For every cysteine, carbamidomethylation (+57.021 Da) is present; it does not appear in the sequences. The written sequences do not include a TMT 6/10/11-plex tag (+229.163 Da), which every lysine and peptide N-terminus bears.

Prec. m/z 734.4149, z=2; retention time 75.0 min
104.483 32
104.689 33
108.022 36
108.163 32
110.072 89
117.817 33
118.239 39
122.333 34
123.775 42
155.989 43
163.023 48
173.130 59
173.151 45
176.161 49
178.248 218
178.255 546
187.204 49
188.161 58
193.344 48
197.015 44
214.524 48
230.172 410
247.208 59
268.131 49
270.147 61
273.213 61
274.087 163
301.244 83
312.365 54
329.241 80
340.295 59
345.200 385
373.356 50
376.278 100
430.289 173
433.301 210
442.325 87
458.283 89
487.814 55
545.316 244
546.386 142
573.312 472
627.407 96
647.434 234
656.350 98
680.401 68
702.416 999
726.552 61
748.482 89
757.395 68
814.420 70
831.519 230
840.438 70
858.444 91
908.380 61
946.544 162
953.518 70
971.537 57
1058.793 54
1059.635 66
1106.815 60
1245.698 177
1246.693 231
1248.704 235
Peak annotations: y1+ +K 376.278, y2+ +G 433.301, y3+ +L 546.386, y4+ +T 647.434, y5+ +T 748.482, b1+ +D 345.200, b2+ +I 458.283, b3+ +D 573.312, y6-CH4SO+ 831.519, y7-CH4SO+ 946.544, y8-CH4SO+ 1059.635, b4-CH4SO+ 656.350, b5-CH4SO+ 757.395, b6-CH4SO+ 858.444, b7-CH4SO+ 971.537, a2+ 430.289, a3+ 545.316, precursor-CH4SO++ 702.416, whole tag 230.172
Potential peptides:
- DIDM(ox)TTLGK - secure, 99%
Modified residues: oxidation on M4 | Cleavages seen: 8 of 8 | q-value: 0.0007 | Measured neutral mass: 1466.815 Da | Stretches of unproven order: none

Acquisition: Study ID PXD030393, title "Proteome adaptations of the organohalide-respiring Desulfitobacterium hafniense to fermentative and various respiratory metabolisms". The sample was taken from Desulfitobacterium hafniense DCB-2. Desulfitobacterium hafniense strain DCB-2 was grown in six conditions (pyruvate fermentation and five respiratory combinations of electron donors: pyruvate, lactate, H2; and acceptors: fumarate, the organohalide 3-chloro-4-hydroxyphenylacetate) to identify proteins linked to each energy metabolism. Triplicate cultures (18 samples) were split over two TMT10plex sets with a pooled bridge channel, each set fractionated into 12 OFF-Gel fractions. The sample: strain: DCB-2; material: cells; extract: OFF-Gel peptide fraction; fraction: 10. Digestion: trypsin. Tandem mass spectra were obtained on Orbitrap Fusion Lumos by means of HCD fragmentation.